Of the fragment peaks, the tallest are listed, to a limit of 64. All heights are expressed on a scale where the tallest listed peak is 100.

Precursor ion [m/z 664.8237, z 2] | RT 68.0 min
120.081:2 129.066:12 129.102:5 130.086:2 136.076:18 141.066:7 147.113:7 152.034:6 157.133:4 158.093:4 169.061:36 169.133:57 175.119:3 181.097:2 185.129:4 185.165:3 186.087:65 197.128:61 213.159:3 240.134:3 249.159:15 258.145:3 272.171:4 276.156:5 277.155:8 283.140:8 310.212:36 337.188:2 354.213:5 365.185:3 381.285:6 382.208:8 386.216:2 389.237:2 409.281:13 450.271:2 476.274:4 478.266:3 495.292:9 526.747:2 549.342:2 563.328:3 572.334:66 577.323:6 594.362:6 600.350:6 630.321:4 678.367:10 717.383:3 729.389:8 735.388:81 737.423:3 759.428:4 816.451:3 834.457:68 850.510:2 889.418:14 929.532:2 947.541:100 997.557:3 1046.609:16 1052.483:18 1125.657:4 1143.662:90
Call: LYYC[+57.0215]ETLNPR (0.90)
Monoisotopic mass: 1327.6231 Da | Cleavages seen: 7 of 9
Ion assignments:
| m/z | ion |
|---|---|
| 136.076 | imm(Y) |
| 158.093 | y1-NH3 |
| 175.119 | y1 |
| 249.159 | a2 |
| 272.171 | y2 |
| 277.155 | b2 |
| 386.216 | y3 |
| 526.747 | y8 2+ |
| 600.350 | y5 |
| 729.389 | y6 |
| 889.418 | y7 |
| 1052.483 | y8 |
Likely interfering peptide: GQPVLVGTTSIEK (2+), giving y1 147.113, b2 186.087, y2 276.156, b3 283.140, b4 382.208, y3 389.237, y4 476.274, b5 495.292, y5 577.323, b6 594.362, y6 678.367, y7 735.388, y8 834.457, y9 947.541, y10 1046.609, y11 1143.662

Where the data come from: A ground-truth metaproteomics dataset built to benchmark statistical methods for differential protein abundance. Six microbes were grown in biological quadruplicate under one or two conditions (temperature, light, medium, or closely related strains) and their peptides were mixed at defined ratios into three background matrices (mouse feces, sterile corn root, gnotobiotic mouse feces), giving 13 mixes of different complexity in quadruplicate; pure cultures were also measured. The digest was prepared with trypsin. Recorded with HCD fragmentation (instrument: Orbitrap Exploris 480).